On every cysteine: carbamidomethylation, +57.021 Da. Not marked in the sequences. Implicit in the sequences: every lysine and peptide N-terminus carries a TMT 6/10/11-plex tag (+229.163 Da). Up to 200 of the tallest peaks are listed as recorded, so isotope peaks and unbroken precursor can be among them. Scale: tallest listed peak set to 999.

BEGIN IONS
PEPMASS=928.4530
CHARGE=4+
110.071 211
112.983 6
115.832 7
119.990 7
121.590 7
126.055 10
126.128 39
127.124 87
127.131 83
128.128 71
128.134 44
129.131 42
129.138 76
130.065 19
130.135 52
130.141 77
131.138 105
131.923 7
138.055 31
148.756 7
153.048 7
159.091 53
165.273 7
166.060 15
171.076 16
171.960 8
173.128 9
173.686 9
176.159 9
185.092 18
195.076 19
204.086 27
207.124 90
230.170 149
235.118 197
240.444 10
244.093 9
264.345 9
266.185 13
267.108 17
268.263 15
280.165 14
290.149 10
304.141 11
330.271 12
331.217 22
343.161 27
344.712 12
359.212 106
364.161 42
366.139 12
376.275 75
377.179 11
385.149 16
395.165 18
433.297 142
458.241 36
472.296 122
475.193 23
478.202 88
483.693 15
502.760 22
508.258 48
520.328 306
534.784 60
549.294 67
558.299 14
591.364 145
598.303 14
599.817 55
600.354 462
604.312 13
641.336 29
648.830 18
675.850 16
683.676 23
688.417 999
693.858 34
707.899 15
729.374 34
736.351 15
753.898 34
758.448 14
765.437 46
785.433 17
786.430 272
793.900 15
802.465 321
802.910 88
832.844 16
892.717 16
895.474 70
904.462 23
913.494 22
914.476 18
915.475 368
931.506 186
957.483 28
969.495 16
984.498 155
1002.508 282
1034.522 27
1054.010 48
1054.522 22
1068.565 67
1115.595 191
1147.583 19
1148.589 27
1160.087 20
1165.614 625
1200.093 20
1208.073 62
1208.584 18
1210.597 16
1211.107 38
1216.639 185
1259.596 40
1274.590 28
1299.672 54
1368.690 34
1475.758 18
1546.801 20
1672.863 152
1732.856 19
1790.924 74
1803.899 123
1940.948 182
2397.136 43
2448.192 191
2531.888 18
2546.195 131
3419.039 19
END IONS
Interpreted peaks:
110.071,immonium H
126.128,tag reporter
127.124,tag reporter
127.131,tag reporter
128.128,tag reporter
128.134,tag reporter
129.131,tag reporter
129.138,tag reporter
130.135,tag reporter
130.141,tag reporter
131.138,tag reporter
159.091,immonium W
207.124,int(HP-CO)
230.170,whole tag
235.118,int(HP)
244.093,int(EN)
267.108,int(HE)
331.217,a1
344.712,y5²⁺
359.212,b1
364.161,int(PHE)
376.275,y1
395.165,int(EGAH)
433.297,y2
472.296,b2
475.193,int(PS[+79.9663]PL)
478.202,int(PHEN)
520.328,y3
534.784,y8²⁺
591.364,y4
600.354,b3
648.830,y10²⁺
688.417,y5
753.898,y12²⁺
785.433,y6-NH3
786.430,b4
802.465,y6
913.494,y7-H2O
914.476,y7-NH3
915.475,b5
931.506,y7
969.495,y17-H3PO4²⁺
984.498,b6-H2O
1002.508,b6
1054.010,b18-H3PO4²⁺
1068.565,y8
1115.595,b7
1148.589,y9-NH3
1165.614,y9
1208.073,b20²⁺
1208.584,b20²⁺ M+1
1216.639,b8
1299.672,b9-H2O
1475.758,b11
1546.801,b12
1672.863,y14-H3PO4
1732.856,b14
1803.899,b15
1940.948,b16
2397.136,b20-H2O
2448.192,b21-H3PO4
2546.195,b21
Top candidate: EIQWESLTTSAAEGAHPS[+79.9663]PLMPHENPASGK [near certain]
Mods: phosphorylation on S18; Backbone bonds with an ion: 24 of 29; Protein match: G-protein coupled receptor 143 (GPR143, P51810); Residues: 326-355

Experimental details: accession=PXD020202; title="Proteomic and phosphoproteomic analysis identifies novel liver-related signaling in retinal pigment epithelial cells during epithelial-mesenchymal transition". The biological material was derived from Homo sapiens. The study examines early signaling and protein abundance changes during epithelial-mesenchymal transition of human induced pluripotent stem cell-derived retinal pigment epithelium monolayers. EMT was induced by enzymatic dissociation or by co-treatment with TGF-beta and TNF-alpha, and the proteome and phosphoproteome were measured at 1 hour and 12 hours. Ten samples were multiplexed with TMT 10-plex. Sample details: strain: hiPSC-derived retinal pigment epithelium (from IMR-90 fibroblast iPSCs); material: cells. Digest: trypsin. The spectra were recorded on Q Exactive. Where isotope peaks gave a fragment's charge, it was converted to its singly charged m/z.